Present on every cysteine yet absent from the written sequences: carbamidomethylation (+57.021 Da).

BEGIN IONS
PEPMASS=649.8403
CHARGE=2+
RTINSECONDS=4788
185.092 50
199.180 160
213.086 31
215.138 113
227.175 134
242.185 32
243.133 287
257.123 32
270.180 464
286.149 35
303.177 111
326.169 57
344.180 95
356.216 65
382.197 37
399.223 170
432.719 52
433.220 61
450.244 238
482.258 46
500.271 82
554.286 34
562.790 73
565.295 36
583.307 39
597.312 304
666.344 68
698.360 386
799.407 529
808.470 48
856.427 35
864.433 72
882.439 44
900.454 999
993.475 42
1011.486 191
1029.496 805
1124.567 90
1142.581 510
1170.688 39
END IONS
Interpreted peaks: y2 = 303.18; y3 = 450.24; y4 = 597.31; y5 = 698.36; y6 = 799.41; y7 = 900.45; y8 = 1029.50; y9 = 1142.58; b2 = 270.18; b3 = 399.22; b4 = 500.27; b9 = 1124.57; y2-NH3 = 286.15; y3-NH3 = 433.22; y7-H2O = 882.44; y8-H2O = 1011.49; y9-H2O++ = 562.79; b4-H2O = 482.26; b5-H2O = 583.31; a2 = 242.19; internal LE-CO = 215.14; internal LE = 243.13; internal LET-H2O = 326.17; internal LET = 344.18
Suggested sequence: [Carbamyl]-ILETTTFFQR
Confidence in the match: firm
Modifications: carbamylation on the N-terminus; Formula: C59H91N15O18; Monoisotopic mass: 1297.6667 Da; From protein: UDP-glucose:glycoprotein glucosyltransferase 1 (UGGT1, Q9NYU2); Residues: 659-668; Measured neutral mass: 1297.666 Da; Residues whose order the peaks leave open: none

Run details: Sample: Homo sapiens. The sample: strain: BT-474; material: cultured breast cancer cells; extract: full proteome, hydrophilic strong anion exchange fractionation; fraction: 8. enzyme=trypsin. Method used for fragmentation: HCD.